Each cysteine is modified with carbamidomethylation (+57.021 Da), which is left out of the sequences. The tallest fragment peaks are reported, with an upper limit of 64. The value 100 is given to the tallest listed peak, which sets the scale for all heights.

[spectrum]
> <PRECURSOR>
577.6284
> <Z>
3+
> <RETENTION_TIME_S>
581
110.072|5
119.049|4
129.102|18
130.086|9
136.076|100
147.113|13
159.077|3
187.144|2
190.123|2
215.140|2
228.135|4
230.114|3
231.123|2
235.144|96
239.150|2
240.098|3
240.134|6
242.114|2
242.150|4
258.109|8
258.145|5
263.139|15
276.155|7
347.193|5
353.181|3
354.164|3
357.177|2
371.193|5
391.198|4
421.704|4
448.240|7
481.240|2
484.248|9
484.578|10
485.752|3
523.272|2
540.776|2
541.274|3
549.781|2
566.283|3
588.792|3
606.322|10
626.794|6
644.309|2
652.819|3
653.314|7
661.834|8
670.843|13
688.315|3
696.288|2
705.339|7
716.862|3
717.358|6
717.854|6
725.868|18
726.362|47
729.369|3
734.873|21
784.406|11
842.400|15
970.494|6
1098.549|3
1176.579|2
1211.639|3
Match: YVQELQKHQETAEK 99%
Mods: none
Theoretical neutral mass: 1729.8635 Da
Cleavages seen: 12 of 13
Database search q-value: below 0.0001
Source protein: Follistatin-related protein 1 (FSTL1, Q12841)
Protein's organism: Homo sapiens
Observed mass: 1729.863 Da
Residues the ladder does not order: Q9-E10
Fragment assignments: 136.076 = Y immonium; 235.144 = a2; 726.362 = y12-NH3++; 734.873 = y12++; 725.868 = y12-H2O++; 129.102 = y1-H2O; 842.400 = y7; 263.139 = b2; 147.113 = y1; 670.843 = y11++; 784.406 = y13++; 606.322 = y10++; 130.086 = y1-NH3; 661.834 = y11-H2O++; 258.109 = int QE; 705.339 = y6; 448.240 = y4; 276.155 = y2; 970.494 = y8; 371.193 = int QEL; 258.145 = y2-H2O; 347.193 = y3; 110.072 = H immonium; 228.135 = int VQ; 421.704 = y7++; 391.198 = b3; 242.150 = int LQ; 688.315 = y6-NH3; 485.752 = y8++; 240.098 = int QE-H2O; 230.114 = int QE-CO; 1098.549 = y9; 353.181 = int QEL-H2O; 1211.639 = y10; 357.177 = int VQE; 523.272 = y13+++; 549.781 = y9++; 540.776 = y9-H2O++

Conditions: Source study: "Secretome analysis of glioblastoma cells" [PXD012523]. The analysed material came from Homo sapiens. Protease: trypsin. The fragmentation method was HCD, and the measurements were made on Q Exactive.